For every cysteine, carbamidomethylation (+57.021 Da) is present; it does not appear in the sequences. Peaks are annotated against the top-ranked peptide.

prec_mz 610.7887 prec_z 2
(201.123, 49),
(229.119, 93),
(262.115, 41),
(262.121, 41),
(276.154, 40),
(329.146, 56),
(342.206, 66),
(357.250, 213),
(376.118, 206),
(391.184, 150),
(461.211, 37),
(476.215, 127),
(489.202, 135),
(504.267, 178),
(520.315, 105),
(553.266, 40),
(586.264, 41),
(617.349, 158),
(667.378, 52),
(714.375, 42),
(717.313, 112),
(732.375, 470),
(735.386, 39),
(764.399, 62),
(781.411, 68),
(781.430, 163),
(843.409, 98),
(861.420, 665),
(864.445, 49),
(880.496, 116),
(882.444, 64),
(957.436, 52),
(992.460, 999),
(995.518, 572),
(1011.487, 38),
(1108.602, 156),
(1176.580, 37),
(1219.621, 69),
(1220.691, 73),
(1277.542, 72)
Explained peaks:
276.15 → y2
391.18 → y3
504.27 → y4
617.35 → y5
732.38 → y6
861.42 → y7
992.46 → y8
229.12 → b2
489.20 → b4
717.31 → b6
714.38 → y6-H2O
843.41 → y7-H2O
201.12 → a2
376.12 → int. MED
Top hit: DIMEDIIDEK
Assignment confidence: 99%
PTMs: none
Chemical formula: C51H85N11O21S
Error: -1.1 ppm
Explained intensity: 58%
Bonds covered: 7 of 9
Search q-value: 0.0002
Neutral mass: 1219.563 Da

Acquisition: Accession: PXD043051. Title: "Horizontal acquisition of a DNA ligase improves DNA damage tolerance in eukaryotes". Sample: Adineta vaga. Recorded for this sample: material: whole animal soluble protein extract. Protein digestion was performed with trypsin. MS instrument: timsTOF Pro.